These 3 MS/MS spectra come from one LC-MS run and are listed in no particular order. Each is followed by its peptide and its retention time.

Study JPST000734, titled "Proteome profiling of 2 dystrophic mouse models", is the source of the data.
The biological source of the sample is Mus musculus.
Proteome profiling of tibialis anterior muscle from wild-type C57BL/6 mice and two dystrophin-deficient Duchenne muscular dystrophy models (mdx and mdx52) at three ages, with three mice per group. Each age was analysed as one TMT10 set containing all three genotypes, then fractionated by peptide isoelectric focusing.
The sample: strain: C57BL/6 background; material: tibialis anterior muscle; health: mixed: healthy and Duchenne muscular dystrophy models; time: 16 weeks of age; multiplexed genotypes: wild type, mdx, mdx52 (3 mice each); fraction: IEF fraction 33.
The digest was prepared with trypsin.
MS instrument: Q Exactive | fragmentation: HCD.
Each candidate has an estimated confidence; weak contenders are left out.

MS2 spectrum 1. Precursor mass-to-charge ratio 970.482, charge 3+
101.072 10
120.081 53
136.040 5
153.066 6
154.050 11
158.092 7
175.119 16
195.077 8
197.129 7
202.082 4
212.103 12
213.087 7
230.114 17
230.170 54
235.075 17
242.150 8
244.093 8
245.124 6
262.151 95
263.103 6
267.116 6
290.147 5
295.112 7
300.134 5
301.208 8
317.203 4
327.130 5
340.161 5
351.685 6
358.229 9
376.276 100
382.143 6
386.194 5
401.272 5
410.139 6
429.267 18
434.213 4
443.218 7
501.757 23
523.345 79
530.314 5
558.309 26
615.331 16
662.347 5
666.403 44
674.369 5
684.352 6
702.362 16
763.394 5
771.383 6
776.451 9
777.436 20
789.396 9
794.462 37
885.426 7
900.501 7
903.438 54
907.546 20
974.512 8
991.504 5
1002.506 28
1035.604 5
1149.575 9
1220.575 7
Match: [+229.1629]-AGAEGSSNVFSM[+15.9949]FDQTQIQE[+14.0157]FK[+229.1629] - 90%
Peak annotations:
101.072 10 Imm-Q
120.081 53 Imm-F
136.040 5 n/a
153.066 6 n/a
154.050 11 n/a
158.092 7 n/a
175.119 16 n/a
195.077 8 n/a
197.129 7 n/a
202.082 4 internal SN
212.103 12 internal QT-18
213.087 7 n/a
230.114 17 internal QT
230.170 54 tag ion
235.075 17 internal SM[+15.9949]
242.150 8 internal QI
244.093 8 internal DQ
245.124 6 n/a
262.151 95 n/a
263.103 6 internal FD
267.116 6 internal M[+15.9949]F-28
290.147 5 n/a
295.112 7 internal M[+15.9949]F
300.134 5 n/a
301.208 8 b1
317.203 4 n/a
327.130 5 n/a
340.161 5 n/a
351.685 6 n/a
358.229 9 b2
376.276 100 y1
382.143 6 internal FSM[+15.9949]
386.194 5 n/a
401.272 5 a3
410.139 6 internal M[+15.9949]FD
429.267 18 b3
434.213 4 n/a
443.218 7 n/a
501.757 23 n/a
523.345 79 y2
530.314 5 a4
558.309 26 b4
615.331 16 b5
662.347 5 n/a
666.403 44 y3
674.369 5 a6
684.352 6 b6-18
702.362 16 b6
763.394 5 n/a
771.383 6 b7-18
776.451 9 y4-18
777.436 20 y4-17
789.396 9 b7
794.462 37 y4
885.426 7 b8-18
900.501 7 n/a
903.438 54 b8
907.546 20 y5
974.512 8 a9
991.504 5 n/a
1002.506 28 b9
1035.604 5 y6
1149.575 9 b10
1220.575 7 n/a
Eluted at 56.4 min

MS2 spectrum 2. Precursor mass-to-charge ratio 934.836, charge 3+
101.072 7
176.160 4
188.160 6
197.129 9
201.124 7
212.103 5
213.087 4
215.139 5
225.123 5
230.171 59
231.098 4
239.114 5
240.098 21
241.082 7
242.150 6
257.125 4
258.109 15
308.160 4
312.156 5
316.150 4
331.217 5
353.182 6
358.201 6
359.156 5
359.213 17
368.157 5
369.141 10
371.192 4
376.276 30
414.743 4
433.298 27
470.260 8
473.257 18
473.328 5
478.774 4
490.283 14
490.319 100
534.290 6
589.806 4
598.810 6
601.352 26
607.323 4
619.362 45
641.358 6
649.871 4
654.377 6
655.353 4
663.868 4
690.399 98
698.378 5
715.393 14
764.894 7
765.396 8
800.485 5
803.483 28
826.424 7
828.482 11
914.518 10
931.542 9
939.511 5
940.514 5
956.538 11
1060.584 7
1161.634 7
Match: ENK[+229.1629]NLQQEISDLTEQIAEGGK[+229.1629] - 99%
Peak annotations:
101.072 7 Imm-Q
176.160 4 n/a
188.160 6 n/a
197.129 9 internal LT-18
201.124 7 internal IS
212.103 5 n/a
213.087 4 internal TE-18
215.139 5 internal LT
225.123 5 n/a
230.171 59 tag ion
231.098 4 internal TE
239.114 5 n/a
240.098 21 internal QE-18
241.082 7 n/a
242.150 6 internal LQ
257.125 4 internal QQ
258.109 15 internal QE
308.160 4 n/a
312.156 5 n/a
316.150 4 internal ISD
331.217 5 n/a
353.182 6 internal QEI-18
358.201 6 b4(2+)
359.156 5 internal TEQ
359.213 17 n/a
368.157 5 n/a
369.141 10 n/a
371.192 4 internal QEI
376.276 30 y1
414.743 4 b5(2+)
433.298 27 y2
470.260 8 b6-17(2+)
473.257 18 n/a
473.328 5 n/a
478.774 4 b6(2+)
490.283 14 n/a
490.319 100 y3
534.290 6 b7-17(2+)
589.806 4 n/a
598.810 6 b8-17(2+)
601.352 26 b3
607.323 4 b8(2+)
619.362 45 y4
641.358 6 n/a
649.871 4 n/a
654.377 6 n/a
655.353 4 b9-17(2+)
663.868 4 b9(2+)
690.399 98 y5
698.378 5 n/a
715.393 14 b4
764.894 7 b11(2+)
765.396 8 b11(2+) 13C
800.485 5 a5
803.483 28 y6
826.424 7 n/a
828.482 11 b5
914.518 10 y7-17
931.542 9 y7
939.511 5 b6-17
940.514 5 b6-17 13C
956.538 11 b6
1060.584 7 y8
1161.634 7 y9
Eluted at 56.5 min

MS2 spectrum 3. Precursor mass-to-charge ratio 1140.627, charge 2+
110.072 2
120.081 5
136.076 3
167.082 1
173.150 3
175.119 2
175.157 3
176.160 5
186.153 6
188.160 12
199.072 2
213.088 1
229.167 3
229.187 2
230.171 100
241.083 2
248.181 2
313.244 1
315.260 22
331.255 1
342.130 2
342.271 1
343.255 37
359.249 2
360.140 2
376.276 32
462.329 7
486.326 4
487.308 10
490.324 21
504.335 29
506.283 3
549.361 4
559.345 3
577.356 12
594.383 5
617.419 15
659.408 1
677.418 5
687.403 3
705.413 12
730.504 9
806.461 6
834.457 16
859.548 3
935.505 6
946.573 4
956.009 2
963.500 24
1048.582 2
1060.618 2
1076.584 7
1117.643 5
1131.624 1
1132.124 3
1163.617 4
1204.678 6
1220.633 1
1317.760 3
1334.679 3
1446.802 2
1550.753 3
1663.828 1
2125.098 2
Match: [+229.1629]-LFSQEELSGNSELIQK[+229.1629] - 99%
Peak annotations:
110.072 2 n/a
120.081 5 Imm-F
136.076 3 n/a
167.082 1 n/a
173.150 3 n/a
175.119 2 n/a
175.157 3 n/a
176.160 5 n/a
186.153 6 n/a
188.160 12 n/a
199.072 2 n/a
213.088 1 n/a
229.167 3 n/a
229.187 2 n/a
230.171 100 tag ion
241.083 2 n/a
248.181 2 n/a
313.244 1 n/a
315.260 22 a1
331.255 1 n/a
342.130 2 n/a
342.271 1 n/a
343.255 37 b1
359.249 2 y1-17
360.140 2 n/a
376.276 32 y1
462.329 7 a2
486.326 4 y2-18
487.308 10 y2-17
490.324 21 b2
504.335 29 y2
506.283 3 n/a
549.361 4 a3
559.345 3 b3-18
577.356 12 b3
594.383 5 n/a
617.419 15 y3
659.408 1 n/a
677.418 5 a4
687.403 3 b4-18
705.413 12 b4
730.504 9 y4
806.461 6 a5
834.457 16 b5
859.548 3 y5
935.505 6 a6
946.573 4 y6
956.009 2 n/a
963.500 24 b6
1048.582 2 a7
1060.618 2 y7
1076.584 7 b7
1117.643 5 y8
1131.624 1 precursor-18(2+)
1132.124 3 precursor-17(2+)
1163.617 4 b8
1204.678 6 y9
1220.633 1 b9
1317.760 3 y10
1334.679 3 b10
1446.802 2 y11
1550.753 3 b12
1663.828 1 b13
2125.098 2 n/a
Eluted at 53.6 min